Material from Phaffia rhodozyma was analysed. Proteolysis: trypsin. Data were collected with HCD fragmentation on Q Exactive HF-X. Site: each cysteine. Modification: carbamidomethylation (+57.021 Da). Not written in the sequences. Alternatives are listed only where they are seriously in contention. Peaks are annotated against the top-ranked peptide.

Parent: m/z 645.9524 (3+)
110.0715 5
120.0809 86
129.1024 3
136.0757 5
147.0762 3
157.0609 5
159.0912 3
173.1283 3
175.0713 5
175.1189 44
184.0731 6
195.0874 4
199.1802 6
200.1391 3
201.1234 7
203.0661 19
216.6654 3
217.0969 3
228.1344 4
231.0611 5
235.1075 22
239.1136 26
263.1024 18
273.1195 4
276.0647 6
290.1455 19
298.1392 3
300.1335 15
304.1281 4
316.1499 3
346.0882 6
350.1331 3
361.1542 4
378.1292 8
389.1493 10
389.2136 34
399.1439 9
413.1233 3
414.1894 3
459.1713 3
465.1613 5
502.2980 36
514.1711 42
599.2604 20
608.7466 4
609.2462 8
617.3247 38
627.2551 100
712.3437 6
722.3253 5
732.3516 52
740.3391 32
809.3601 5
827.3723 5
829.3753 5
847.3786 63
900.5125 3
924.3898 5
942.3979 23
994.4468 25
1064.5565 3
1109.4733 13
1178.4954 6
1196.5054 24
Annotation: 175.12: y1, 290.15: y2, 389.21: y3, 502.30: y4, 617.32: y5, 732.35: y6, 847.38: y7, 994.45: y8, 1109.47: y9, 1196.51: y10, 239.11: b2, 399.14: b3, 514.17: b4, 627.26: b5, 740.34: b6, 827.37: b7, 414.19: b7²⁺, 942.40: b8, 273.12: y2-NH3, 829.38: y7-H2O, 1178.50: y10-H2O, 609.25: b5-H2O, 722.33: b6-H2O, 809.36: b7-H2O, 924.39: b8-H2O, 599.26: a5, 712.34: a6, 173.13: IS-CO internal, 175.07: SD-CO internal, 201.12: IS internal, 203.07: SD internal, 231.06: DD internal, 235.11: DF-CO internal, 263.10: DF internal, 276.06: CD internal, 298.14: ISD-H2O internal, 316.15: ISD internal, 346.09: DDD internal, 350.13: SDF internal, 378.13: DFD internal, 389.15: CDI internal, 413.12: HCD internal, 459.17: DDDL internal, 465.16: SDFD internal, 110.07: H immonium, 120.08: F immonium
Best match: THCDIISDFDDDLVDR [99%]
Share of listed intensity explained: 91% | Bonds covered: 14 of 15 | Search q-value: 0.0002 | Source protein: Orotidine 5'-phosphate decarboxylase (A0A0F7SM16) | Protein positions: 65-80 | Species: Phaffia rhodozyma | Neutral mass: 1934.835 Da | Order not shown by the fragments: T1-H2